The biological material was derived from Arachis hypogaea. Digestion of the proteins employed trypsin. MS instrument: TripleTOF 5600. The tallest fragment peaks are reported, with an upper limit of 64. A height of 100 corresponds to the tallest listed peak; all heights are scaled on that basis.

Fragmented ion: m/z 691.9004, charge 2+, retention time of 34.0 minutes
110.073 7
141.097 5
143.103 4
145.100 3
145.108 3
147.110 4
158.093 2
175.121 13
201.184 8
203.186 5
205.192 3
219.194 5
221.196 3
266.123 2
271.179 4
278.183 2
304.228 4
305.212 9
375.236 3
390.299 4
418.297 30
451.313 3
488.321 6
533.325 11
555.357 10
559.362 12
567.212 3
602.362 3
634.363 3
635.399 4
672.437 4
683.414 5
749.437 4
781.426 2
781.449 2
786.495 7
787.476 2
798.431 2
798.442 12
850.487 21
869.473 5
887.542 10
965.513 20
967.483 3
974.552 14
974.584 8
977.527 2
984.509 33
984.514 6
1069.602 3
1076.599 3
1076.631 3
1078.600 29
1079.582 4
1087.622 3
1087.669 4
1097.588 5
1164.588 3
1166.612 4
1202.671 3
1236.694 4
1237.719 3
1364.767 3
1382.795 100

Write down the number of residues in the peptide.
Its length is 9 residues.

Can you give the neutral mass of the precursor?
With 1.00728 as the proton mass, (m/z − 1.00728) × 2 = 1381.786 Da.

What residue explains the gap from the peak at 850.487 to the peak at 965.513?
The gap is 115.026, which matches aspartate (D), residue mass 115.027.

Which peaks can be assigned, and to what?
1382.795 is parent | 418.297 is b1 | 850.487 is y7 | 965.513 is y8 | 175.121 is y1 | 533.325 is b2 | 305.212 is whole tag | 390.299 is a1 | 271.179 is y2-NH3 | 749.437 is y6 | 602.362 is y5 | 634.363 is b3 | 375.236 is y3 | 158.093 is y1-NH3 | 781.449 is b4

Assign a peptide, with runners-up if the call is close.
[+304.2054]-IDTFVQSIR
Reliability: 0.99
Other possibilities: none

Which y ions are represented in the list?
y1, y3, y5, y6, y7 and y8.

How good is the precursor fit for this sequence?
Error -0.7 ppm vs. calculated m/z 691.9009.

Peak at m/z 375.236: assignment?
The ion at m/z 375.236 is y3, corresponding to the last 3 residues (SIR), charge 1+.

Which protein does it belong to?
Thioredoxin domain-containing protein (Ahy_A10g050952, A0A445BAY6), residues 156 to 164.